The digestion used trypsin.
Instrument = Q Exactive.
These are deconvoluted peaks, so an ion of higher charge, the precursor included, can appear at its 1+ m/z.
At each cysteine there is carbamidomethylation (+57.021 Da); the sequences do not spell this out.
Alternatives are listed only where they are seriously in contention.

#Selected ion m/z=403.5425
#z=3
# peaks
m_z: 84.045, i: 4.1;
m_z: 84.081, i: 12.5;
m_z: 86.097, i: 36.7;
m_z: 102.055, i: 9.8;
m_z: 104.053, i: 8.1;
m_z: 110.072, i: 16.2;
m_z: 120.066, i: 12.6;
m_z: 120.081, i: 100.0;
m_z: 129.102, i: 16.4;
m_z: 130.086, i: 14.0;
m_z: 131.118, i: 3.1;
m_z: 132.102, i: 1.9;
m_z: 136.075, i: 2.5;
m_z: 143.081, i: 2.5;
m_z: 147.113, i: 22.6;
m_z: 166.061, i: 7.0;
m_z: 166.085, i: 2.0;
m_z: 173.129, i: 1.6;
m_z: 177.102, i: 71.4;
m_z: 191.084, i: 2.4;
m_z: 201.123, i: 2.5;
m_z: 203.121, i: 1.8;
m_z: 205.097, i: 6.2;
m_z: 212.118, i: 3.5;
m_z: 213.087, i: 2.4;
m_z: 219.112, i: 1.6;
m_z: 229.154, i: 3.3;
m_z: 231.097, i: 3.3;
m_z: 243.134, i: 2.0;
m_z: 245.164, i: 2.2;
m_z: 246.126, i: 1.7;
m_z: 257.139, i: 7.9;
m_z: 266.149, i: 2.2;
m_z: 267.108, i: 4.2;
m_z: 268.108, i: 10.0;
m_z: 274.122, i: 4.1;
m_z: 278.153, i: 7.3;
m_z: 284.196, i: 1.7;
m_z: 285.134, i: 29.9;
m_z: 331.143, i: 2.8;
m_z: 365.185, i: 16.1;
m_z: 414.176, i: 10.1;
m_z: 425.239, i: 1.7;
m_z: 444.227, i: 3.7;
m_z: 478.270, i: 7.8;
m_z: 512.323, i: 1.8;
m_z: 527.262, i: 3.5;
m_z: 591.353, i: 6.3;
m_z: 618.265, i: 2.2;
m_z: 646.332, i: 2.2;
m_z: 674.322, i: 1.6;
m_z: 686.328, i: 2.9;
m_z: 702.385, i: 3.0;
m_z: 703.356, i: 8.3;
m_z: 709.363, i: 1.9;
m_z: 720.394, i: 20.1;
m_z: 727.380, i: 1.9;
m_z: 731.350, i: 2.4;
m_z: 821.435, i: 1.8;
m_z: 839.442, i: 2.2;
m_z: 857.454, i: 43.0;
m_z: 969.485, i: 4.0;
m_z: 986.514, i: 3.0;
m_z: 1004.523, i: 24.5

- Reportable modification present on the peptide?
  No modification to report.

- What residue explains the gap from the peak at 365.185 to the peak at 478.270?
  Subtraction gives 113.085, which matches the residue mass of leucine or isoleucine (L/I) (113.084).

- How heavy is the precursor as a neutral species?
  1207.606 Da, the result of (m/z minus 1.00728) times 3.

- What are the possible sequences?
  GFFHELLSMK
Match confidence: high

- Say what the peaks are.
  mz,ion
84.045,imm(E-H2O)
84.081,imm(K-NH3)
86.097,imm(L/I)
102.055,imm(E)
104.053,imm(M)
110.072,imm(H)
120.081,imm(F)
129.102,y1-H2O
130.086,y1-NH3
147.113,y1
173.129,internal-LS-CO
177.102,a2
201.123,internal-LS
205.097,b2
243.134,internal-EL
257.139,internal-FH-CO
267.108,internal-HE
278.153,y2
285.134,internal-FH
365.185,y3
414.176,internal-FHE
478.270,y4
527.262,internal-FHEL
591.353,y5
618.265,b5
702.385,y6-H2O
703.356,a6
720.394,y6
731.350,b6
839.442,y7-H2O
857.454,y7
986.514,y8-H2O
1004.523,y8

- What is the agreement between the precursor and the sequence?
  Taking 403.5426 as the calculated m/z, the error equals -0.2 ppm.

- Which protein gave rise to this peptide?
  EF-hand domain-containing protein (NEMVEDRAFT_v1g240187, A7RRJ7), residues 126 to 135.